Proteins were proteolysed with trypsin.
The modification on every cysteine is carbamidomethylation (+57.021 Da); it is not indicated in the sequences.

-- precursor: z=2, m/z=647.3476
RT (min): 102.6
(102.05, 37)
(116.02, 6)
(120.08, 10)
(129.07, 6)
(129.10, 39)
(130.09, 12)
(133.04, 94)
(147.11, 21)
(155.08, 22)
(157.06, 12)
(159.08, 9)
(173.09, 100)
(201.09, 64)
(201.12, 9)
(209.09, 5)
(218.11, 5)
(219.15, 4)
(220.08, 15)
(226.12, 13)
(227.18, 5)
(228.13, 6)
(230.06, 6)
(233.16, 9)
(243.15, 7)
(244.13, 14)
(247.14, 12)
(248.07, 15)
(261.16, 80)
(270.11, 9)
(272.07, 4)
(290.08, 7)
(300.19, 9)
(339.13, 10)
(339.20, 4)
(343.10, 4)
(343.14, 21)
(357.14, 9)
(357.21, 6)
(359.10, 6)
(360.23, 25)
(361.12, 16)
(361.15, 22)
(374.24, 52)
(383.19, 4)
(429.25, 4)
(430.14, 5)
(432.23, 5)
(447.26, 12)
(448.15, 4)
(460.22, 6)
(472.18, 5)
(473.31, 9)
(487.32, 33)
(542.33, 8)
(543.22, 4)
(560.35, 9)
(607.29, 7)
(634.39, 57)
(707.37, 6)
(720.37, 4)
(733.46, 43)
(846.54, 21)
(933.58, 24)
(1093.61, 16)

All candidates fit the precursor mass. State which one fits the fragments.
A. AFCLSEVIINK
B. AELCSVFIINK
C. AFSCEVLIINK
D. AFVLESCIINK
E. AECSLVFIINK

E = AECSLVFIINK. Matching b and y ions: 4 for A, 8 for B, 4 for C, 4 for D and 12 for E.

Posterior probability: 99%
Fragment annotation: {"102.05": "imm(E)", "120.08": "imm(F)", "129.10": "y1-H2O", "130.09": "y1-NH3", "133.04": "imm(C(cam))", "147.11": "y1", "173.09": "a2", "201.09": "b2", "201.12": "int(SL)", "219.15": "int(VF-CO)", "220.08": "int(CS-CO)", "227.18": "int(II)", "228.13": "int(IN)", "230.06": "int(CS-H2O)", "243.15": "y2-H2O", "244.13": "y2-NH3", "247.14": "int(VF)", "248.07": "int(CS)", "261.16": "y2", "272.07": "int(EC-H2O)", "290.08": "int(EC)", "300.19": "int(SLV)", "343.10": "b3-H2O", "343.14": "int(CSL-H2O)", "357.21": "y3-NH3", "360.23": "int(LVF)", "361.12": "b3", "361.15": "int(CSL)", "374.24": "y3", "430.14": "b4-H2O", "447.26": "int(SLVF)", "448.15": "b4", "460.22": "int(CSLV)", "473.31": "int(LVFI)", "487.32": "y4", "543.22": "b5-H2O", "634.39": "y5", "733.46": "y6", "846.54": "y7", "933.58": "y8", "1093.61": "y9"}